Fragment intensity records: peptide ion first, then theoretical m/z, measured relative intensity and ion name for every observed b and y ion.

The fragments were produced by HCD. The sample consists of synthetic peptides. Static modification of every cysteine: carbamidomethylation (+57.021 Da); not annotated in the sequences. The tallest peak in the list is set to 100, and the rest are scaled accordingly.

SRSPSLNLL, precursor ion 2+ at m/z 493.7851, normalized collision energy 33
132.1019	8	y(1)
244.1404	3	b(2)
245.1860	9	y(2)
314.6743	2	b(6)^2+
331.1725	2	b(3)
371.6957	3	b(7)^2+
428.2378	7	b(8)^2+
515.2573	19	b(5)
628.3413	23	b(6)
742.3842	100	b(7)
855.4683	12	b(8)

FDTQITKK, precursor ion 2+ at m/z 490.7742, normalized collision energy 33
147.1128	100	y(1)
263.1026	74	b(2)
275.2078	81	y(2)
359.7265	17	y(6)^2+
364.1503	8	b(3)
376.2554	67	y(3)
417.2400	12	y(7)^2+
489.3395	53	y(4)
492.2089	10	b(4)
617.3981	28	y(5)
706.3406	6	b(6)
718.4457	90	y(6)
833.4727	96	y(7)

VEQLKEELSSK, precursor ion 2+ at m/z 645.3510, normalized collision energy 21
147.1128	8	y(1)
229.1183	16	b(2)
234.1448	14	y(2)
357.1768	22	b(3)
434.2609	33	y(4)
470.2609	21	b(4)
531.2955	100	y(9)^2+
563.3035	22	y(5)
595.8168	35	y(10)^2+
692.3461	52	y(6)
820.4411	53	y(7)
856.4411	19	b(7)
933.5251	21	y(8)
969.5251	15	b(8)
1061.5837	14	y(9)
1143.5892	12	b(10)

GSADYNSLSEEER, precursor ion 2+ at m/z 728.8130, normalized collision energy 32
145.0608	21	b(2)
175.1190	19	y(1)
216.0979	9	b(3)
304.1616	26	y(2)
331.1248	35	b(4)
433.2041	22	y(3)
494.1881	11	b(5)
562.2467	21	y(4)
608.2311	2	b(6)
649.2787	100	y(5)
695.2631	2	b(7)
762.3629	48	y(6)
849.3948	87	y(7)
963.4378	90	y(8)
1126.5011	38	y(9)
1241.5281	24	y(10)
1312.5652	4	y(11)

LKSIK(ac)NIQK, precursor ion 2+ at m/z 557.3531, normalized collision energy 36
147.1128	24	y(1)
242.1863	20	b(2)
275.1714	10	y(2)
329.2183	6	b(3)
388.2554	10	y(3)
500.8111	25	y(8)^2+
502.2984	19	y(4)
672.4039	30	y(5)
726.4509	10	b(6)
785.4880	15	y(6)
839.5349	3	b(7)
872.5200	100	y(7)
1000.6149	3	y(8)

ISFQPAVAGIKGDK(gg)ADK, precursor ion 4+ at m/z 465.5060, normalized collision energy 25
147.1128	3	y(1)
201.1234	6	b(2)
262.1397	2	y(2)
330.1856	4	y(8)^3+
333.1768	1	y(3)
348.1918	1	b(3)
372.8718	5	y(10)^3+
405.8946	3	y(11)^3+
438.2327	6	y(7)^2+
461.9245	15	y(13)^3+
476.2504	41	b(4)
494.7747	5	y(8)^2+
504.6107	3	y(14)^3+
523.2855	36	y(9)^2+
553.6335	2	y(15)^3+
558.8040	100	y(10)^2+
573.3031	15	b(5)
575.3148	4	y(4)
608.3382	100	y(11)^2+
643.8568	9	y(12)^2+
644.3402	25	b(6)
692.3832	36	y(13)^2+
743.4086	5	b(7)
747.3632	10	y(6)
756.4125	5	y(14)^2+
875.4581	5	y(7)
1045.5636	1	y(9)

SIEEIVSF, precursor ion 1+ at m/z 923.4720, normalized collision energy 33
201.1234	33	b(2)
253.1183	8	y(2)
330.1660	36	b(3)
459.2086	100	b(4)
572.2926	19	b(5)
671.3610	3	b(6)

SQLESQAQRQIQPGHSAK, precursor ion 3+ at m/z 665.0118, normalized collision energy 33
147.1128	4	y(1)
216.0979	68	b(2)
298.6612	1	y(6)^2+
305.1819	7	y(3)
329.1819	11	b(3)
442.2408	5	y(4)
458.2245	3	b(4)
499.2623	2	y(5)
514.7596	1	b(9)^2+
561.3123	5	y(10)^2+
578.7889	2	b(10)^2+
596.3151	44	y(6)
625.3416	6	y(11)^2+
660.8602	14	y(12)^2+
699.3602	2	b(12)^2+
724.3737	7	y(7)
724.8895	9	y(13)^2+
768.4055	46	y(14)^2+
832.9268	58	y(15)^2+
837.4577	3	y(8)
888.4428	1	b(16)^2+
889.4688	100	y(16)^2+
1028.5120	1	b(9)
1156.5706	1	b(10)
1397.7131	1	b(12)

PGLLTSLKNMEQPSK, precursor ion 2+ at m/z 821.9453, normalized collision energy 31
147.1128	13	y(1)
155.0815	27	b(2)
234.1448	12	y(2)
268.1656	71	b(3)
331.1976	100	y(3)
381.2496	23	b(4)
459.2562	9	y(4)
482.2973	10	b(5)
569.3293	9	b(6)
588.2988	4	y(5)
631.8241	5	y(11)^2+
656.8501	7	b(12)^2+
682.4134	7	b(7)
688.3661	16	y(12)^2+
705.3765	4	b(13)^2+
719.3392	7	y(6)
744.9081	10	y(13)^2+
748.8925	4	b(14)^2+
773.4189	19	y(14)^2+
810.5084	10	b(8)
833.3822	22	y(7)
924.5513	4	b(9)
961.4772	26	y(8)
1055.5918	7	b(10)
1074.5612	14	y(9)
1161.5933	31	y(10)
1184.6344	17	b(11)
1262.6409	43	y(11)
1312.6930	39	b(12)
1375.7250	12	y(12)
1488.8091	2	y(13)